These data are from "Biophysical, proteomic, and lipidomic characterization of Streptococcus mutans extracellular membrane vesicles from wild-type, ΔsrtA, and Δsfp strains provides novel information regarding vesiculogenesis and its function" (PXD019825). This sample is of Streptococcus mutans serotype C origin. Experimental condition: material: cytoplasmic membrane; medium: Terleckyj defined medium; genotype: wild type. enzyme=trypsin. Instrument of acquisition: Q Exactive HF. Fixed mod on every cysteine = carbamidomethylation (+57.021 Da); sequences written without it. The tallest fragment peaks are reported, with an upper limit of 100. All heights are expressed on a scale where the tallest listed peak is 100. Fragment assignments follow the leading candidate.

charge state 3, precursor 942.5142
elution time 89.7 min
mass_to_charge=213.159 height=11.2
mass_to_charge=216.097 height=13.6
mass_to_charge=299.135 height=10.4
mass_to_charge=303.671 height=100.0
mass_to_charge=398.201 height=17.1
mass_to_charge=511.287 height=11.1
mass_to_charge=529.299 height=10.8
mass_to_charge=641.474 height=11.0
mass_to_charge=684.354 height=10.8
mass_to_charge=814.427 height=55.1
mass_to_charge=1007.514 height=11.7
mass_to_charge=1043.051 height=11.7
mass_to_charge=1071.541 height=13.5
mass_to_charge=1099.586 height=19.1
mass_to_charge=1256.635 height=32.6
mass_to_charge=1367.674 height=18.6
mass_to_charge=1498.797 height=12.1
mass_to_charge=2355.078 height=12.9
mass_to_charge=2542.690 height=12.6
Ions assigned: y7 (814.43); y11 (1256.64); y18²⁺ (1007.51); y19²⁺ (1043.05); y20²⁺ (1099.59); b2 (213.16); b5 (529.30); y12-NH3 (1367.67); y12-NH3²⁺ (684.35); b5-H2O (511.29); int SQ (216.10)
Candidates:
#1 IVSQTVLATTSNLIQGQEKPNDLIDK: 90%
Mods: none
Elemental formula: C122H209N33O43
Calculated mass: 2824.5182 Da
Mass error: +0.9 ppm
Share of listed intensity explained: 52%
Bond coverage: 7 of 25
Source protein: Pyrroline-5-carboxylate reductase (proC, A0AAX1K1Z0)
Position in protein: 193-218
Organism: Streptococcus mutans
Order not shown by the fragments: I1-V2, S3-T5, T9-Q15, G16-K19, P20-K26